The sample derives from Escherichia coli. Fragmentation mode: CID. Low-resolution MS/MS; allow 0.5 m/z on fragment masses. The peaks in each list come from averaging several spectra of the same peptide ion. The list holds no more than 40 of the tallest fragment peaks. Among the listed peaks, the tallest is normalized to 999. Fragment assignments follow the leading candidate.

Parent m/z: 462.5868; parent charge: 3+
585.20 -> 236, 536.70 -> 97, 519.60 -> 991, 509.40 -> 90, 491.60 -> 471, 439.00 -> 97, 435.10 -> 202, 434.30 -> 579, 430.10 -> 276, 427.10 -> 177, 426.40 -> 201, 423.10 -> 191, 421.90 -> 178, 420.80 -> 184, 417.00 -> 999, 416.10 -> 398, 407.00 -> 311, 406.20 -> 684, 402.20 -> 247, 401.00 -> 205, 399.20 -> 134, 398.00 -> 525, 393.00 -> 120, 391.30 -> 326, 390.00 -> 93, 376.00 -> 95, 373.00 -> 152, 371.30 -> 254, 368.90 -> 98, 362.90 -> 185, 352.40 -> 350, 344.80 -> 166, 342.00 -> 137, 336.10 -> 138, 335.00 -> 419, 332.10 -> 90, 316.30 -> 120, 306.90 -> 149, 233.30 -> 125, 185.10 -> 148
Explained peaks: 335.00 (y3+ +GMK) | 406.20 (y4+ +A) | 519.60 (y5+ +L) | 352.40 (y7++ +LA) | 416.10 (y9++ +GA) | 371.30 (b4+) | 306.90 (b7++ +PSG) | 434.30 (b10++ +ALA)
Assignment: AVAEPSGALALAGMK (prob. 90%)
Elemental formula: C60H104N16O19S
Monoisotopic mass: 1384.7384 Da
Explained intensity: 36%